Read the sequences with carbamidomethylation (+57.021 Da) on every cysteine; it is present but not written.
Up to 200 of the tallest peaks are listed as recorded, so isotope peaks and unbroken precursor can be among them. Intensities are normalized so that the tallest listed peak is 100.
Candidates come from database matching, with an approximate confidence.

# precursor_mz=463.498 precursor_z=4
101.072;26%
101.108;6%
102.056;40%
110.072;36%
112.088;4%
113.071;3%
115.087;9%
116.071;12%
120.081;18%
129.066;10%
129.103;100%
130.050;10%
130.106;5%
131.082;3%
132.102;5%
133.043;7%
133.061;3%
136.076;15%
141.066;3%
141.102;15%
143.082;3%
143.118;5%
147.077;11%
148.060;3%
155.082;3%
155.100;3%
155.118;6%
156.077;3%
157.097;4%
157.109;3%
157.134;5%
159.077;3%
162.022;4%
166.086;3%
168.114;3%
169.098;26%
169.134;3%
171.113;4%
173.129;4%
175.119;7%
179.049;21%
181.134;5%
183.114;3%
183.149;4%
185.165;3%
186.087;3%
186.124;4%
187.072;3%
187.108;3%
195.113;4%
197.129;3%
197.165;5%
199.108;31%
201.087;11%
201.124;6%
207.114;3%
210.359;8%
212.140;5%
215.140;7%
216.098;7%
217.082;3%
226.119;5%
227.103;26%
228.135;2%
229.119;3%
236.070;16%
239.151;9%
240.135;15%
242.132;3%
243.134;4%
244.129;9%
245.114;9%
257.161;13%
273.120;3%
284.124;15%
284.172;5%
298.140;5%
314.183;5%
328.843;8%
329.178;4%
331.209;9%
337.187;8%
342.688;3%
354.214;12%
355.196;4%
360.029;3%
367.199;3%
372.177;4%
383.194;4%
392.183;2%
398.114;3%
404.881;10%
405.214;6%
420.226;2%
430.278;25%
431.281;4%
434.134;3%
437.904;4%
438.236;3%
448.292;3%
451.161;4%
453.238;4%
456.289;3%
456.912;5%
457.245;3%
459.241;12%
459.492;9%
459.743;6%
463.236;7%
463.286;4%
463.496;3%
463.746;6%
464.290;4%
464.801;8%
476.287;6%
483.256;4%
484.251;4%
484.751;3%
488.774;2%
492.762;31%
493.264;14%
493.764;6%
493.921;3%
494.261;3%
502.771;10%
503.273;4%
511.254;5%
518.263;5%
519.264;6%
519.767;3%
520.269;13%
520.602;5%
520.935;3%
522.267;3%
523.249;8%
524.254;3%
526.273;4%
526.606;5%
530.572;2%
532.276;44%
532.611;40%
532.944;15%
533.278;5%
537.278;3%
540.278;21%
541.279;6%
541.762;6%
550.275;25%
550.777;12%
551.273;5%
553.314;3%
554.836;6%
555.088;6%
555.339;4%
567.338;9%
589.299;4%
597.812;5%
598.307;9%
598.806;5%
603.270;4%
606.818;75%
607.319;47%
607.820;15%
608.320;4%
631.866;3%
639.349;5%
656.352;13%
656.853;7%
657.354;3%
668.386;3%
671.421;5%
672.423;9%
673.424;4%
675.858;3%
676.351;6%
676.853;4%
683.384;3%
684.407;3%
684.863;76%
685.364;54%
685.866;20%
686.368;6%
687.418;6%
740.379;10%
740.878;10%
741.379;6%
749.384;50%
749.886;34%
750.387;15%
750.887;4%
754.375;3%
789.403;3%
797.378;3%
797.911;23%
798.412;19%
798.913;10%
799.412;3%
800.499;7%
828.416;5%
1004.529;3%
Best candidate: KGAPEGVLDRCTHVRVG
Confidence: 0.99
Formula: C77H131N27O24S; Bonds covered: 13 of 16; Neutral mass: 1849.963 Da; Stretches of unproven order: K1-G2, R15-G17
Fragment matches: 331.209 -> y3; 430.278 -> y4; 567.338 -> y5; 284.172 -> y5++; 668.386 -> y6; 828.416 -> y7; 492.762 -> y8++; 328.843 -> y8+++; 550.275 -> y9++; 606.818 -> y10++; 404.881 -> y10+++; 656.352 -> y11++; 437.904 -> y11+++; 684.863 -> y12++; 456.912 -> y12+++; 749.384 -> y13++; 797.911 -> y14++; 532.276 -> y14+++; 186.124 -> b2; 257.161 -> b3; 354.214 -> b4; 483.256 -> b5; 242.132 -> b5++; 540.278 -> b6; 639.349 -> b7; 157.097 -> y2-H2O; 314.183 -> y3-NH3; 484.251 -> y8-NH3++; 541.762 -> y9-NH3++; 597.812 -> y10-H2O++; 598.307 -> y10-NH3++; 675.858 -> y12-H2O++; 676.351 -> y12-NH3++; 740.379 -> y13-H2O++; 789.403 -> y14-NH3++; 168.114 -> b2-H2O; 169.098 -> b2-NH3; 239.151 -> b3-H2O; 240.135 -> b3-NH3; 120.081 -> b3-H2O++; 337.187 -> b4-NH3; 522.267 -> b6-H2O; 523.249 -> b6-NH3; 101.108 -> a1; 459.241 -> parent-NH3++++; 463.496 -> parent++++; 101.072 -> int(GA-CO); 129.066 -> int(GA); 159.077 -> int(EG-CO); 187.072 -> int(EG); 199.108 -> int(PE-CO); 201.124 -> int(LD-CO); 226.119 -> int(GAP); 227.103 -> int(PE); 229.119 -> int(LD); 284.124 -> int(PEG); 298.140 -> int(APE); 383.194 -> int(PEGV); 102.056 -> imm. E; 110.072 -> imm. H; 112.088 -> imm. R-NH3; 133.043 -> imm. C(cam); 329.178 -> y8+++ iso1; 405.214 -> y10+++ iso1; 431.281 -> y4 iso1; 438.236 -> y11+++ iso1; 457.245 -> y12+++ iso1; 459.492 -> parent-NH3++++ iso1; 459.743 -> parent-NH3++++ iso2; 463.746 -> parent++++ iso1; 484.751 -> y8-NH3++ iso1; 493.264 -> y8++ iso1; 493.764 -> y8++ iso2; 494.261 -> y8++ iso3; 524.254 -> b6-NH3 iso1; 532.611 -> y14+++ iso1; 532.944 -> y14+++ iso2; 533.278 -> y14+++ iso3; 541.279 -> b6 iso1; 550.777 -> y9++ iso1; 551.273 -> y9++ iso2; 598.806 -> y10-NH3++ iso1; 607.319 -> y10++ iso1; 607.820 -> y10++ iso2; 608.320 -> y10++ iso3; 656.853 -> y11++ iso1; 657.354 -> y11++ iso2; 676.853 -> y12-NH3++ iso1; 685.364 -> y12++ iso1; 685.866 -> y12++ iso2; 686.368 -> y12++ iso3; 740.878 -> y13-H2O++ iso1; 741.379 -> y13-H2O++ iso2; 749.886 -> y13++ iso1; 750.387 -> y13++ iso2; 750.887 -> y13++ iso3; 798.412 -> y14++ iso1; 798.913 -> y14++ iso2; 799.412 -> y14++ iso3

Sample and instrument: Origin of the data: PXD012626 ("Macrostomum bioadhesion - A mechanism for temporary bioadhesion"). The biological material was derived from Macrostomum lignano. The digestion used Lys-N. How were the spectra acquired? On Q Exactive, using HCD.